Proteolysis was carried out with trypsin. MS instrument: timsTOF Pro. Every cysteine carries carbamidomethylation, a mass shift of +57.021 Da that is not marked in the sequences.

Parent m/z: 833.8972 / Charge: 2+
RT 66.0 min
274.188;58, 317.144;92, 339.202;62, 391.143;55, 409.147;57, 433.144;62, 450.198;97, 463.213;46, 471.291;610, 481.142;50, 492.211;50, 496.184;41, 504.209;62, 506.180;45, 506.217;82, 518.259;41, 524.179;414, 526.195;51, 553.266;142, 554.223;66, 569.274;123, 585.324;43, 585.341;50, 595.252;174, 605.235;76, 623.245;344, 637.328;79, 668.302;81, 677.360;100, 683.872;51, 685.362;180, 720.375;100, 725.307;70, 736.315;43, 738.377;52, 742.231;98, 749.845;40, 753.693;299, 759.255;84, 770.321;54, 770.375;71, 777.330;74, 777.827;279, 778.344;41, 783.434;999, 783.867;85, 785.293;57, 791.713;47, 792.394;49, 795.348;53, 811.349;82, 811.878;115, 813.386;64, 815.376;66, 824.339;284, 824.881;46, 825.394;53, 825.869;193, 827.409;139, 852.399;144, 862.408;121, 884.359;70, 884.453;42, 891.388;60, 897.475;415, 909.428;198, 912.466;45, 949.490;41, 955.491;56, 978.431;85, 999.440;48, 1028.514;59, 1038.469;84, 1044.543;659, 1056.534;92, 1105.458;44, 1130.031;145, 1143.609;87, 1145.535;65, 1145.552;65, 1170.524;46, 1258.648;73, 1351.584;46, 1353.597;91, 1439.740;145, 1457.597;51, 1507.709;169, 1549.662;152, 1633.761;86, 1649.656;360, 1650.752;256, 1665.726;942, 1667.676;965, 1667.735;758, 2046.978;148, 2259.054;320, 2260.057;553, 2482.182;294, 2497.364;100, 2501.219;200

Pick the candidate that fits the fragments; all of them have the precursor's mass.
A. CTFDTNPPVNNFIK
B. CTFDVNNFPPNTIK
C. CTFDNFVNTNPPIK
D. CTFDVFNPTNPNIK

D, i.e. CTFDVFNPTNPNIK. b and y ion matches: 4 for A, 6 for B, 7 for C and 12 for D.

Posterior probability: 0.99
Assigned peaks:
- 391.143: b3-H2O
- 409.147: b3
- 471.291: y4
- 496.184: a4
- 524.179: b4
- 585.341: y5
- 595.252: a5
- 605.235: b5-H2O
- 623.245: b5
- 637.328: internal PTNPNI
- 770.321: b6
- 783.434: y7
- 824.881: parent-H2O 2+
- 884.359: b7
- 897.475: y8
- 1044.543: y9
- 1143.609: y10
- 1258.648: y11
Probably mixed in: NPDGDMEGPWCYVK [z=2] - y4 569.274, b7 759.255, y6 852.399, y7 909.428, y8 1038.469